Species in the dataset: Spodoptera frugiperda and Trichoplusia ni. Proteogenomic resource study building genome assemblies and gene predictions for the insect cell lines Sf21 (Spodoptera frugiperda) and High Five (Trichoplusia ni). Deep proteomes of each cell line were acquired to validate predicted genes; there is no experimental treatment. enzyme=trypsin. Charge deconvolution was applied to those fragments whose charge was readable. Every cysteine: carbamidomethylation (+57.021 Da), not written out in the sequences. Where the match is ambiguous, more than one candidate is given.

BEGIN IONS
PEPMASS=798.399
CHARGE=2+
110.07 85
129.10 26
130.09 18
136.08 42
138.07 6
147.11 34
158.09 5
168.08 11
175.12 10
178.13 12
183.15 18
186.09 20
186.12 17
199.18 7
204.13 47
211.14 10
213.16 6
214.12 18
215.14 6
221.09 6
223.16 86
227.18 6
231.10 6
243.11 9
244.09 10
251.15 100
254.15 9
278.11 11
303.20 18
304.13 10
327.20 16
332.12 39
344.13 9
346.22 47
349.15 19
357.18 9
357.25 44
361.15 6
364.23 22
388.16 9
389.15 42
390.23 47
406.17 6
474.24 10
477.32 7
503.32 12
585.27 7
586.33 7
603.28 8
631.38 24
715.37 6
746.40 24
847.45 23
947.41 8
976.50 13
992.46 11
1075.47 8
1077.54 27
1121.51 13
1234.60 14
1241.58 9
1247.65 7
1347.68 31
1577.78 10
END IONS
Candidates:
* QGYGLTETN[Deamidated]GAISVGK	0.99
Modified residues: deamidation on N9
Theoretical neutral mass: 1594.7839 Da
Share of listed intensity explained: 47%
Cleavages seen: 13 of 15
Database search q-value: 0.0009
Measured neutral mass: 1594.783 Da
Stretches of unproven order: Q1-G2, G10-A11
Identified fragments: 129.10 y1-H2O; 130.09 y1-NH3; 136.08 imm. Y; 147.11 y1; 158.09 a2; 168.08 b2-H2O; 186.09 b2; 186.12 y2-H2O; 204.13 y2; 215.14 internal LT; 221.09 internal GY; 231.10 internal TE; 244.09 internal N[Deamidated]GA; 278.11 internal GYG; 303.20 y3; 332.12 b3-NH3; 349.15 b3; 388.16 b4-H2O; 389.15 b4-NH3; 390.23 y4; 406.17 b4; 503.32 y5; 603.28 b6-NH3; 631.38 y7; 746.40 y8; 847.45 y9; 947.41 b9-H2O; 976.50 y10; 1075.47 b11-H2O; 1077.54 y11; 1247.65 y13